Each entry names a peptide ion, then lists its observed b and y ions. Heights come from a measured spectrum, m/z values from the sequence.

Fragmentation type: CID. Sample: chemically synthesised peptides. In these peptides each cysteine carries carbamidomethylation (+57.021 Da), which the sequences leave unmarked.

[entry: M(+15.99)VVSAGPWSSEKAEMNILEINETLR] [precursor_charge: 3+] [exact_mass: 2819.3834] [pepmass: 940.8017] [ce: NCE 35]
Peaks
917.429[100.0] = b17++
987.547[84.6] = y8
874.463[59.5] = y7
989.002[50.4] = y17++
745.420[32.2] = y6
632.336[29.6] = y5
1194.597[26.6] = y21++
1130.568[25.9] = y19++
973.971[24.0] = b18++
1038.492[23.8] = b19++
1159.078[21.9] = y20++
860.887[21.5] = b16++
901.969[18.4] = y15++
844.402[15.7] = b8
1214.674[14.6] = y10
1216.577[14.5] = b22++
1100.631[13.3] = y9
1346.641[12.9] = b13
738.345[11.8] = b14++
1095.035[11.5] = b20++
803.866[11.2] = b15++
1323.643[10.3] = b24++
1082.041[9.3] = y18++
346.180[9.2] = b3
1018.466[8.9] = b10
1345.714[8.4] = y11
773.401[7.1] = y13++
837.448[6.4] = y14++
518.293[6.3] = y4
1275.604[6.0] = b12
658.323[5.9] = b7
1267.101[5.5] = b23++
389.251[5.4] = y3
561.270[5.4] = b6
673.361[5.0] = y11++
673.824[5.0] = b13++
1147.509[4.9] = b11
1475.683[4.0] = b14
1606.724[2.7] = b15
504.249[2.4] = b5
494.277[2.0] = y8++
550.819[1.9] = y9++
638.306[1.8] = b12++
1474.757[1.7] = y12
433.212[1.4] = b4
288.203[1.2] = y2
373.214[1.2] = y6++
1545.794[0.8] = y13
945.485[0.7] = y16++
1673.889[0.7] = y14
1833.851[0.7] = b17
1802.932[0.2] = y15
END

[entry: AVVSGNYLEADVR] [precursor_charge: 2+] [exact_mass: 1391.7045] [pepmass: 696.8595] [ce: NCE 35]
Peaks
611.807[100.0] = y11++
1123.538[48.0] = y10
589.294[33.8] = y5
1036.506[27.3] = y9
460.251[21.6] = y4
865.441[17.9] = y7
979.484[17.2] = y8
274.187[15.5] = y2
702.378[14.0] = y6
1222.606[13.2] = y11
933.468[11.0] = b9
1218.600[10.5] = b12
661.341[9.1] = y12++
804.425[8.8] = b8
1119.532[7.8] = b11
562.273[7.7] = y10++
270.181[6.7] = b3
389.214[6.1] = y3
1004.505[5.2] = b10
528.278[4.2] = b6
357.213[3.9] = b4
414.235[2.6] = b5
518.757[1.6] = y9++
490.246[1.3] = y8++
433.224[0.6] = y7++
691.341[0.3] = b7
END

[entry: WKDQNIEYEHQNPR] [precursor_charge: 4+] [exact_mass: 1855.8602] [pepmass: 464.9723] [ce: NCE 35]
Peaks
536.744[100.0] = y8++
558.267[36.1] = b4
472.223[35.6] = y7++
390.691[17.8] = y6++
393.201[16.3] = b6++
593.286[13.4] = y9++
561.590[11.3] = b13+++
326.170[9.5] = y5++
672.304[9.0] = b10++
672.310[9.0] = b5
529.239[5.6] = b12+++
514.273[5.3] = y4
457.722[4.7] = b7++
336.659[4.5] = b5++
386.215[4.4] = y3
650.307[4.3] = y10++
651.332[3.4] = y5
272.172[3.3] = y2
430.208[3.1] = b3
315.151[2.4] = y7+++
315.182[2.4] = b2
433.874[2.0] = y10+++
158.094[1.9] = b2++
780.375[1.9] = y6
476.560[1.7] = y11+++
603.775[1.7] = b9++
257.640[1.4] = y4++
358.165[1.4] = y8+++
785.394[1.0] = b6
539.254[0.8] = b8++
771.850[0.8] = y12++
279.637[0.7] = b4++
175.119[0.7] = y1
491.225[0.6] = b11+++
136.589[0.4] = y2++
914.437[0.3] = b7
714.337[0.2] = y11++
943.438[0.1] = y7
736.334[0.1] = b11++
1077.500[0.1] = b8
END

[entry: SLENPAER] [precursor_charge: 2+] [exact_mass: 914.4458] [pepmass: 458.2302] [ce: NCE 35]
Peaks
715.337[100.0] = y6
586.294[51.5] = y5
201.123[39.3] = b2
472.251[35.4] = y4
444.209[18.3] = b4
330.166[15.8] = b3
358.172[12.2] = y6++
304.162[5.2] = y2
175.119[4.8] = y1
414.714[3.8] = y7++
236.629[2.9] = y4++
741.341[2.3] = b7
612.299[1.7] = b6
375.199[1.5] = y3
541.262[0.8] = b5
293.651[0.5] = y5++
828.421[0.1] = y7
END

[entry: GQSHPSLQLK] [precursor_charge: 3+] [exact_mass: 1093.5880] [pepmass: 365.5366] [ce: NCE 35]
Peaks
354.177[100.0] = b7++
455.261[55.3] = y8++
343.216[17.3] = y6++
186.087[8.2] = b2
685.424[3.7] = y6
410.178[2.2] = b4
411.745[1.9] = y7++
273.119[0.5] = b3
388.255[0.4] = y3
147.113[0.3] = y1
588.372[0.2] = y5
260.197[0.2] = y2
519.291[0.2] = y9++
251.173[0.1] = y4++
418.206[0.1] = b8++
474.749[0.1] = b9++
205.593[0.1] = b4++
297.635[0.1] = b6++
254.119[0.1] = b5++
507.231[0.1] = b5
594.263[0.1] = b6
END

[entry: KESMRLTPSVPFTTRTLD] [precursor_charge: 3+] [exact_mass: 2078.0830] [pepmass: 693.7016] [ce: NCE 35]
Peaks
475.751[100.0] = y8++
476.217[100.0] = b4
950.494[95.9] = y8
565.305[88.4] = b10++
976.001[69.8] = y17++
1129.603[53.6] = b10
706.373[34.7] = y6
853.441[28.0] = y7
605.325[22.6] = y5
911.480[19.2] = y16++
613.832[18.6] = b11++
846.450[17.4] = b7
617.327[16.4] = y11++
515.771[11.2] = b9++
525.285[9.6] = y9++
632.318[9.5] = b5
973.530[8.5] = b17++
258.145[7.9] = b2
866.464[5.9] = b15++
1030.535[5.9] = b9
916.988[5.5] = b16++
737.890[4.9] = b13++
472.255[4.5] = b8++
504.278[4.4] = y4
867.964[4.1] = y15++
247.129[3.5] = y2
1233.647[2.8] = y11
943.503[2.7] = b8
345.177[2.4] = b3
1136.595[2.3] = y10
724.393[2.1] = y13++
745.403[2.1] = b6
802.444[2.1] = y14++
1049.563[1.9] = y9
348.177[1.9] = y3
427.224[1.8] = y7++
373.205[1.5] = b6++
303.166[0.6] = y5++
1226.656[0.2] = b11
1334.695[0.1] = y12
END

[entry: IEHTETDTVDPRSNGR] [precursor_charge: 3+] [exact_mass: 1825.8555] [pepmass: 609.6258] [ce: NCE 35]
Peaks
343.688[100.0] = y6++
1141.501[23.0] = b10
501.260[11.3] = y9++
724.342[11.2] = y13++
792.872[8.1] = y14++
826.358[4.4] = b7
673.818[4.2] = y12++
571.254[2.8] = b10++
433.215[2.8] = y4
900.465[2.7] = y8
380.193[2.7] = b3
589.316[2.3] = y5
686.369[2.2] = y6
481.241[1.7] = b4
558.773[1.2] = y10++
857.393[0.9] = y15++
305.645[0.9] = b5++
401.202[0.9] = y7++
1026.474[0.9] = b9
243.134[0.7] = b2
346.183[0.6] = y3
801.396[0.6] = y7
295.162[0.6] = y5++
711.331[0.6] = b6
464.206[0.5] = b8++
1001.512[0.4] = y9
232.140[0.4] = y2
356.169[0.4] = b6++
927.405[0.3] = b8
798.368[0.2] = b14++
241.124[0.2] = b4++
741.347[0.2] = b13++
450.736[0.2] = y8++
217.111[0.1] = y4++
175.119[0.1] = y1
END

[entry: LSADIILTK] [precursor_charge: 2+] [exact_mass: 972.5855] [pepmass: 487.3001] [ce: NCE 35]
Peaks
773.477[100.0] = y7
860.509[32.8] = y8
201.123[29.5] = b2
702.440[23.6] = y6
474.329[15.3] = y4
361.245[12.3] = y3
387.187[11.5] = b4
387.242[11.5] = y7++
587.413[11.4] = y5
248.160[6.7] = y2
613.356[6.1] = b6
500.271[5.8] = b5
726.440[4.5] = b7
430.758[3.1] = y8++
827.487[1.9] = b8
147.113[1.4] = y1
272.160[1.3] = b3
294.210[0.1] = y5++
END

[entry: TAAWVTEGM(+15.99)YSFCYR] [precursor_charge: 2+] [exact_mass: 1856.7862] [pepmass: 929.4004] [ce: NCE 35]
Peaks
1329.524[100.0] = y10
1099.434[77.3] = y8
1428.592[66.2] = y11
807.839[47.0] = y12++
645.281[44.3] = y4
732.313[42.1] = y5
498.213[39.6] = y3
1228.476[36.4] = y9
895.377[34.2] = y6
529.277[25.1] = b5
430.208[25.1] = b4
816.389[23.8] = b8
843.358[23.0] = y13++
1213.519[21.7] = b11
1126.487[21.6] = b10
759.367[21.2] = b7
963.424[15.3] = b9
1042.412[15.0] = y7
1360.588[11.9] = b12
1520.618[9.4] = b13
338.182[9.4] = y2
1683.682[7.8] = b14
630.325[7.1] = b6
665.266[4.0] = y10++
1614.672[3.1] = y12
1685.709[1.8] = y13
550.220[0.6] = y8++
END

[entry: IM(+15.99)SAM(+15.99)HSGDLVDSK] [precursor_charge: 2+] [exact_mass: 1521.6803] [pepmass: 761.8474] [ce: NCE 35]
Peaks
561.324[100.0] = y5
234.145[97.2] = y2
1175.536[80.9] = y11
349.172[55.3] = y3
820.405[50.4] = y8
962.371[47.8] = b9
705.305[44.5] = y13++
1289.550[40.7] = b12
957.464[39.7] = y9
733.373[37.9] = y7
703.290[26.2] = b6
676.351[25.1] = y6
1174.523[24.0] = b11
790.322[22.0] = b7
448.240[20.3] = y4
1262.568[18.8] = y12
588.272[16.1] = y11++
688.795[14.5] = b13++
261.127[11.9] = b2
1104.499[11.1] = y10
552.753[10.2] = y10++
419.196[10.1] = b4
645.279[8.3] = b12++
566.231[8.0] = b5
1075.455[7.0] = b10
479.235[6.2] = y9++
481.689[5.7] = b9++
348.159[3.8] = b3
847.344[3.5] = b8
1376.582[3.0] = b13
424.175[2.1] = b8++
395.665[0.4] = b7++
END

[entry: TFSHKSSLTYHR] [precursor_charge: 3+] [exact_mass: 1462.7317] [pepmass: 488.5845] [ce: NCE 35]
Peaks
608.315[100.0] = y10++
576.289[13.9] = y4
444.732[11.7] = b8++
564.799[11.4] = y9++
475.241[9.9] = y3
249.123[9.0] = b2
645.317[5.4] = b11++
432.222[4.2] = y7++
312.178[3.7] = y2
863.437[3.6] = y7
681.849[3.6] = y11++
288.648[2.9] = y4++
175.119[2.7] = y1
601.309[2.4] = b5
776.405[2.4] = y6
388.190[2.1] = b7++
388.706[2.1] = y6++
689.373[2.1] = y5
344.674[2.0] = b6++
345.190[2.0] = y5++
496.270[1.5] = y8++
888.457[1.4] = b8
238.124[1.3] = y3++
688.341[1.2] = b6
991.532[1.2] = y8
336.155[1.1] = b3
237.111[1.0] = b4++
301.158[0.7] = b5++
775.373[0.6] = b7
989.505[0.3] = b9
156.593[0.2] = y2++
1152.568[0.1] = b10
END